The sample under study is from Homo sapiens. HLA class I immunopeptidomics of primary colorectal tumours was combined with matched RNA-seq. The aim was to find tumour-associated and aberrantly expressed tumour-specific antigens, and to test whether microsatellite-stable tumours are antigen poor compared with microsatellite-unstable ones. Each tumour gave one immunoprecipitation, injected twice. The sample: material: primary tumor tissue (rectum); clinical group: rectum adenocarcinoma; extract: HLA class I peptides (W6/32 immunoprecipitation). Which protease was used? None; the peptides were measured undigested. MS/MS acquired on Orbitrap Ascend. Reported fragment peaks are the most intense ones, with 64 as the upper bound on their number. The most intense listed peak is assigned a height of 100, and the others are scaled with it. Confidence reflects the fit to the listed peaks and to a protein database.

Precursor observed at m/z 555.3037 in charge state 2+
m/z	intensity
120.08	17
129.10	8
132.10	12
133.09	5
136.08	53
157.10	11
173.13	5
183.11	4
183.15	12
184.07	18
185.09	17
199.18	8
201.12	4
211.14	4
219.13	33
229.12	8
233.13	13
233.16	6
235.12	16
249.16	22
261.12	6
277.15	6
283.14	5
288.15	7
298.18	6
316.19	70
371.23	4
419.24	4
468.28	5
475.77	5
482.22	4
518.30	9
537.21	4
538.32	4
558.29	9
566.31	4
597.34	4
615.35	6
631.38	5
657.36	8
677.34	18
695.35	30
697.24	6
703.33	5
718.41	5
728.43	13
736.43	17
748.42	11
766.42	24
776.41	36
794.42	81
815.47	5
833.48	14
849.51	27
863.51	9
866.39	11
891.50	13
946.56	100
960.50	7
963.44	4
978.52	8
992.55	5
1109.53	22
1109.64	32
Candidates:
- HPALFEVPSL 99%
Error: +1.0 ppm
From protein: Nuclear receptor-binding protein (NRBP1, Q9UHY1)
Location: 324-333
Organism: Homo sapiens
Fragment annotation:
120.08	17	imm F
129.10	8	?
132.10	12	y1
133.09	5	?
136.08	53	?
157.10	11	?
173.13	5	?
183.11	4	?
183.15	12	?
184.07	18	?
185.09	17	?
199.18	8	?
201.12	4	y2-H2O
211.14	4	?
219.13	33	y2
229.12	8	?
233.13	13	?
233.16	6	?
235.12	16	b2
249.16	22	?
261.12	6	?
277.15	6	?
283.14	5	?
288.15	7	b3-H2O
298.18	6	y3-H2O
316.19	70	y3
371.23	4	?
419.24	4	b4
468.28	5	?
475.77	5	?
482.22	4	?
518.30	9	?
537.21	4	?
538.32	4	?
558.29	9	internal-PALFE
566.31	4	b5
597.34	4	?
615.35	6	?
631.38	5	?
657.36	8	internal-PALFEV
677.34	18	b6-H2O
695.35	30	b6
697.24	6	?
703.33	5	?
718.41	5	?
728.43	13	?
736.43	17	?
748.42	11	?
766.42	24	a7
776.41	36	b7-H2O
794.42	81	b7
815.47	5	?
833.48	14	?
849.51	27	?
863.51	9	?
866.39	11	?
891.50	13	?
946.56	100	?
960.50	7	?
963.44	4	?
978.52	8	?
992.55	5	?
1109.53	22	?
1109.64	32	?
Probably co-isolated: YPIEKFISL (2+), giving b2 261.12, y6 736.43, y7 849.51, b7 891.50, y8 946.56